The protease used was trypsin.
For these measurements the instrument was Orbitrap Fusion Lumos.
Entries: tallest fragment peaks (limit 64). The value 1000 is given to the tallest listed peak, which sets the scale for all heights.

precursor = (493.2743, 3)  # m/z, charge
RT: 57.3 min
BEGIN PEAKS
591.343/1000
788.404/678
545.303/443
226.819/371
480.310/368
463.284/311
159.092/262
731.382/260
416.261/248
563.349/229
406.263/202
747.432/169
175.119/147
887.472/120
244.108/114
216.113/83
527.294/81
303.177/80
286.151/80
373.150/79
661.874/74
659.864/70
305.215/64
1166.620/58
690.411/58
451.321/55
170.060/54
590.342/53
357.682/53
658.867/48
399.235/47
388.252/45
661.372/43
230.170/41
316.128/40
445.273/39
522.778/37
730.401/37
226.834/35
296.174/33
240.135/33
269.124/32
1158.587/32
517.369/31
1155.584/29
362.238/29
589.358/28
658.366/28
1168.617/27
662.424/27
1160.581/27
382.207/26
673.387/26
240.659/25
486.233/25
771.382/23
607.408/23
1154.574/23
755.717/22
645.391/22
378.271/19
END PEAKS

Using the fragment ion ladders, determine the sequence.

The 3+ precursor ion, m/z 493.2743, has neutral mass 1476.801 Da.

The y series goes from the C-terminus, and its starting value is water plus a proton (19.018):
y1 175.119: +156.101 = R
y2 303.177: +128.058 = Q
y3 416.261: +113.084 = L/I
y4 545.303: +129.042 = E
y5 731.382: +186.079 = W
y6 788.404: +57.022 = G
y7 887.472: +99.068 = V
From: last y ion; to: whole peptide (MH+); difference: 590.34 = an open gap

b ions: N-terminus first, starting mass one proton (1.007):
b1 406.263: +405.256 = T with the terminal +304.21
b2 463.284: +57.021 = G
b3 591.343: +128.059 = Q
b4 690.411: +99.068 = V
b5 747.432: +57.021 = G

Assigned peptide (+304.21)-TGQVGWELQR, theoretical mass 1476.801 Da. The masses do not tell L from I, so that choice is not read from the ladders.

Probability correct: 0.99
Identified fragments: b3 = 591.343, y6 = 788.404, y4 = 545.303, b2 = 463.284, W immonium = 159.092, y5 = 731.382, y3 = 416.261, a3 = 563.349, b1 = 406.263, b5 = 747.432, y1 = 175.119, y7 = 887.472, int(GW) = 244.108, int(GW-CO) = 216.113, y4-H2O = 527.294, y2 = 303.177, y2-NH3 = 286.151, int(GWE) = 373.150, cleaved tag = 305.215, b4 = 690.411, y5-NH3²⁺ = 357.682, y3-NH3 = 399.235, int(WE) = 316.128, b2-H2O = 445.273, b5-NH3 = 730.401, b4-NH3 = 673.387, int(GWEL) = 486.233, y6-NH3 = 771.382, a1 = 378.271